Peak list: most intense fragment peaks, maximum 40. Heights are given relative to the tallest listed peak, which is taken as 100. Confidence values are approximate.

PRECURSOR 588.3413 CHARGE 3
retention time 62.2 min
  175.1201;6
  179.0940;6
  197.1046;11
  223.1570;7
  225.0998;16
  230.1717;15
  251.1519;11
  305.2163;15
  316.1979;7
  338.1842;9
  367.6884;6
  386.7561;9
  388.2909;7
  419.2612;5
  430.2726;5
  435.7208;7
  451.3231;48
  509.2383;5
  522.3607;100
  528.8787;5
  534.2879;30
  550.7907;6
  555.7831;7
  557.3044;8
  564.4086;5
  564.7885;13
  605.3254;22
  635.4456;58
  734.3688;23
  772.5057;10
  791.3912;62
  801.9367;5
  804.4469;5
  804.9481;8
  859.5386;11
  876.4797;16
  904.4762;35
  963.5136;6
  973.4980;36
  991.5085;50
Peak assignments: 451.3231 (y1), 522.3607 (y2), 635.4456 (y3), 772.5057 (y4), 386.7561 (y4++), 859.5386 (y5), 430.2726 (y5++), 419.2612 (b1), 534.2879 (b2), 605.3254 (b3), 734.3688 (b4), 791.3912 (b5), 904.4762 (b6), 991.5085 (b7), 564.7885 (b8++), 973.4980 (b7-H2O), 555.7831 (b8-H2O++), 876.4797 (a6), 963.5136 (a7), 197.1046 (int. SH-CO), 223.1570 (int. HL-CO), 225.0998 (int. SH), 251.1519 (int. HL), 338.1842 (int. LSH), 305.2163 (cleaved tag)
Top candidate: (+304.21)-NDAEGLSHLAK(+304.21) [99%]
PTMs: a TMTpro tag on the N-terminus and a TMTpro tag on K11
Theoretical neutral mass: 1761.9870 Da
Taxon: Mus musculus
Observed mass: 1762.002 Da
Residues whose order the peaks leave open: none

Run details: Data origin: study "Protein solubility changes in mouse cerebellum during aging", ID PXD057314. Sample species: Mus musculus. The study examines how protein solubility in mouse cerebellum changes with age, profiling soluble and insoluble (insolubilome) tissue fractions. Samples were pooled in one 18-plex TMT set, and each run is one basic pH reverse phase fraction of that pooled mix. Experimental condition: run type: fraction series; material: cerebellum; fraction: 64. Protein cleavage by trypsin. Mass spectrometer: Orbitrap Exploris 480. Fragmentation method: HCD.